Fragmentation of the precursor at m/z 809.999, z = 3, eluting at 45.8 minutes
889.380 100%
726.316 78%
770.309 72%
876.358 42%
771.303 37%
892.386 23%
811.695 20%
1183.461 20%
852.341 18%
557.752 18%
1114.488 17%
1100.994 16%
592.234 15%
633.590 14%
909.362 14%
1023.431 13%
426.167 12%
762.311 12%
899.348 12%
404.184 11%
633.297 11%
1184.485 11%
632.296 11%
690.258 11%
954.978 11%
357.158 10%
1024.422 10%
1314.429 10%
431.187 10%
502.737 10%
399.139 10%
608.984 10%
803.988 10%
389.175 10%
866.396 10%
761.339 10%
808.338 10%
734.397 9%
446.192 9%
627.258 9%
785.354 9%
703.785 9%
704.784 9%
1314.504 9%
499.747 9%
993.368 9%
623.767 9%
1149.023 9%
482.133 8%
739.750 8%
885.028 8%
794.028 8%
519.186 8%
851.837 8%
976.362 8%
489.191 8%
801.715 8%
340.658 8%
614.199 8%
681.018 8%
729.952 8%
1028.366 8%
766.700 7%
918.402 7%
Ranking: {"THC[Carbamidomethyl]IDVYPQMC[Carbamidomethyl]FDEDINDR": "99%"}
Formula: C101H150N28O36S3; Bond coverage: 11 of 18; Neutral mass: 2426.975 Da; Order not shown by the fragments: T1-C3, I4-D5, P8-Q9, D15-I16, N17-R19
Peak labels:
internal PQM 357.158
b_3 399.139
y_3 404.184
b_9++ 557.752
y_9++ 592.234
b_5 627.258
y_5 632.296
b_6 726.316
y_6 761.339
y_12++ 770.309
precursor-H2O+++ 803.988
y_13++ 851.837
y_7 876.358
b_7 889.380
y_14-H2O++ 892.386
y_8 1023.431
b_9 1114.488
y_9 1183.461
y_10 1314.504

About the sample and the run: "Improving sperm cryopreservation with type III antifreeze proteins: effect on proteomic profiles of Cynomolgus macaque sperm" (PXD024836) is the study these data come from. Sample details: organism: Macaca fascicularis; material: sperm. Proteolytic enzyme: trypsin. Measurements were performed with timsTOF Pro as the instrument.